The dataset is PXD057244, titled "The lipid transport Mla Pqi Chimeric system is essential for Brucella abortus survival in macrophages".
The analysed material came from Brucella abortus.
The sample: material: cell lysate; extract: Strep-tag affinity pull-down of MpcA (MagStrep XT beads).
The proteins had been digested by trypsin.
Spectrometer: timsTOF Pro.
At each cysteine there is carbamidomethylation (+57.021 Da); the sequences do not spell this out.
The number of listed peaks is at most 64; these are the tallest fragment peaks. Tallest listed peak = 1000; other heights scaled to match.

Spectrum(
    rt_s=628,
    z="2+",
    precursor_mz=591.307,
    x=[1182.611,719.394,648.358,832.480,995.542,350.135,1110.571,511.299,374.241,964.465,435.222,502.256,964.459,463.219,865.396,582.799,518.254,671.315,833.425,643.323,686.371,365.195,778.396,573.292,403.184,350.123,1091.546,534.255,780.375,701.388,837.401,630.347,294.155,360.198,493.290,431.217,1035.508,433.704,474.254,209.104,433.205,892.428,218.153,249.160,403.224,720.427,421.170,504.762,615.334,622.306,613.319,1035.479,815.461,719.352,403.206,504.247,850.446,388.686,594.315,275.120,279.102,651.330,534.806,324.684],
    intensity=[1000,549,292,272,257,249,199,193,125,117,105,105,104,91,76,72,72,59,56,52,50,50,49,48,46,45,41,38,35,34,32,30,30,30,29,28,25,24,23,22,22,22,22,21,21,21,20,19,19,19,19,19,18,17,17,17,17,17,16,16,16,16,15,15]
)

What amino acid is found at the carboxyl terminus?
Lysine, symbol K.

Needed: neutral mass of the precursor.
Neutral mass: 1180.599 Da; formula: (m/z − 1.00728) × 2.

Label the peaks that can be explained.
218.153: y2 +AK; 374.241: y4 +GV; 511.299: y5 +H; 648.358: y6 +H; 324.684: y6++; 719.394: y7 +A; 360.198: y7++; 832.480: y8 +I; 995.542: y9 +Y; 1110.571: y10 +D; 350.135: b3 +ADY; 463.219: b4 +I; 534.255: b5 +A; 671.315: b6 +H; 865.396: b8 +HG; 433.205: b8++; 964.465: b9 +V; 1035.508: b10 +A; 518.254: b10++; 435.222: a4; 643.323: a6; 837.401: a8; 582.799: p-NH3++; 209.104: int(AH); 294.155: int(HGV); 365.195: int(HGVA); 403.184: int(AHHG); 431.217: int(HHGV); 433.704: b8++ 13C

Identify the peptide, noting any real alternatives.
ADYIAHHGVAK
ID confidence: 0.99
Lower-ranked matches: none close

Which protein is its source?
Iron compound ABC transporter, periplasmic iron compound-binding protein, hypothetical (BruAb2_0530, Q578I6), residues 167 to 177.

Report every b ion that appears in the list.
b3, b4, b5, b6, b8, b9 and b10.

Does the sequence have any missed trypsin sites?
None.